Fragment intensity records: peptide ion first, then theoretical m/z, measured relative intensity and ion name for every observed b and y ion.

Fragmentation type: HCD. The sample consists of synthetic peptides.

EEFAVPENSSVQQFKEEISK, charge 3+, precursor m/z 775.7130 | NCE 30
147.1128  20 (y1)
234.1448  70 (y2)
259.0925  130 (b2)
347.2289  30 (y3)
406.1609  70 (b3)
476.2715  30 (y4)
477.1980  110 (b4)
576.2664  40 (b5)
605.3141  50 (y5)
762.3887  60 (y13++)
826.9099  20 (y14++)
875.4363  999 (y15++)
924.9705  100 (y16++)
960.4891  20 (y17++)
1034.0233  30 (y18++)
1523.7700  20 (y13)
1749.8654  10 (y15)

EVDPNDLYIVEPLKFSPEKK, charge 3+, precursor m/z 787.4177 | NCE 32
147.1128  270 (y1)
229.1183  410 (b2)
275.2078  440 (y2)
344.1452  90 (b3)
404.2504  20 (y3)
432.2529  40 (y7++)
488.7949  20 (y8++)
501.3031  380 (y4)
537.3213  490 (y9++)
555.2409  300 (b5)
588.3351  280 (y5)
601.8426  140 (y10++)
651.3768  270 (y11++)
707.9188  420 (y12++)
735.4036  350 (y6)
789.4505  669 (y13++)
845.9926  280 (y14++)
863.4985  220 (y7)
903.5060  360 (y15++)
930.4749  70 (b16++)
960.5275  330 (y16++)
976.5826  60 (y8)
1009.0539  789 (y17++)
1043.5226  20 (b18++)
1066.5674  270 (y18++)
1073.6354  999 (y9)
1202.6780  430 (y10)
1301.7463  569 (y11)
1414.8304  340 (y12)
1577.8938  220 (y13)
1690.9778  30 (y14)

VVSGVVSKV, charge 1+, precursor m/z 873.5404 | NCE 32
199.1441  170 (b2)
246.1812  170 (y2)
286.1761  70 (b3)
333.2133  330 (y3)
343.1976  999 (b4)
432.2816  360 (y4)
442.2660  989 (b5)
531.3501  40 (y5)
541.3344  240 (b6)
588.3715  80 (y6)
628.3665  80 (b7)
675.4036  220 (y7)
756.4614  80 (b8)
774.4720  110 (y8)